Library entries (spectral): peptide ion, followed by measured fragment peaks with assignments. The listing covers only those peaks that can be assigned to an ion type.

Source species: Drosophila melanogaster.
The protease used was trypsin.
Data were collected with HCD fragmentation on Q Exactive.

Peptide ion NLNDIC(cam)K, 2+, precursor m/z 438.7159
129.102 = 57 (y1-H2O)
130.086 = 47 (y1-NH3)
133.043 = 17 (imm. C(cam))
147.113 = 55 (y1)
200.139 = 98 (a2)
211.108 = 15 (b2-NH3)
228.134 = 18 (b2)
289.132 = 15 (y2-H2O)
290.116 = 15 (y2-NH3)
307.143 = 100 (y2)
325.151 = 9 (y5 2+)
343.162 = 37 (internal LND)
420.227 = 18 (y3)
535.253 = 16 (y4)
632.275 = 11 (y5-NH3)
649.296 = 16 (y5)
Confidence: 99%

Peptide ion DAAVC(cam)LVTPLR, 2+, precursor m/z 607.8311
133.043 = 13 (imm. C(cam))
143.118 = 11 (internal AV-CO)
159.077 = 37 (a2)
171.113 = 5 (internal AV)
173.128 = 15 (internal VT-CO)
175.119 = 31 (y1)
183.149 = 8 (internal PL-CO)
185.165 = 18 (internal LV-CO)
187.071 = 100 (b2)
201.123 = 20 (internal VT)
211.144 = 7 (internal PL)
213.160 = 12 (internal LV)
246.127 = 18 (internal C(cam)L-CO)
258.108 = 63 (b3)
260.106 = 9 (internal VC(cam))
274.121 = 14 (internal C(cam)L)
314.207 = 5 (internal LVT)
331.141 = 5 (internal AVC(cam))
357.178 = 6 (b4)
368.229 = 23 (y3-NH3)
373.189 = 10 (internal VC(cam)L)
385.256 = 19 (y3)
469.278 = 7 (y4-NH3)
486.303 = 25 (y4)
585.372 = 35 (y5)
698.456 = 28 (y6)
858.486 = 60 (y7)
957.555 = 13 (y8)
Confidence: 99%

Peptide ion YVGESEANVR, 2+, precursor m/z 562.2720
102.055 = 3 (imm. E)
129.102 = 6 (internal VG-CO)
136.076 = 100 (imm. Y)
157.097 = 2 (internal VG)
158.093 = 3 (y1-NH3)
159.076 = 2 (internal GE-CO)
175.119 = 12 (y1)
186.088 = 2 (internal AN)
187.072 = 3 (internal GE)
189.087 = 2 (internal ES-CO)
199.072 = 2 (internal ES-H2O)
201.087 = 1 (internal EA)
214.118 = 1 (internal NV)
217.081 = 3 (internal ES)
235.144 = 53 (a2)
257.160 = 3 (y2-NH3)
263.138 = 5 (b2)
274.102 = 2 (internal GES)
274.187 = 3 (y2)
320.160 = 2 (b3)
371.202 = 4 (y3-NH3)
388.226 = 3 (y3)
402.165 = 2 (internal SEAN)
442.239 = 2 (y4-NH3)
459.264 = 11 (y4)
588.309 = 3 (y5)
675.342 = 16 (y6)
804.384 = 3 (y7)
843.393 = 3 (y8-H2O)
861.406 = 46 (y8)
960.476 = 4 (y9)
Confidence: 99%

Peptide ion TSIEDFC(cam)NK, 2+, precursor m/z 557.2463
102.056 = 11 (imm. E)
120.081 = 61 (imm. F)
129.102 = 100 (y1-H2O)
130.086 = 38 (y1-NH3)
133.043 = 27 (imm. C(cam))
147.113 = 100 (y1)
161.092 = 54 (a2)
171.076 = 11 (b2-H2O)
189.087 = 43 (b2)
261.156 = 34 (y2)
284.160 = 13 (b3-H2O)
358.160 = 11 (internal IED)
404.161 = 11 (y3-NH3)
421.186 = 28 (y3)
568.251 = 19 (y4)
683.282 = 20 (y5)
812.325 = 20 (y6)
Confidence: 99%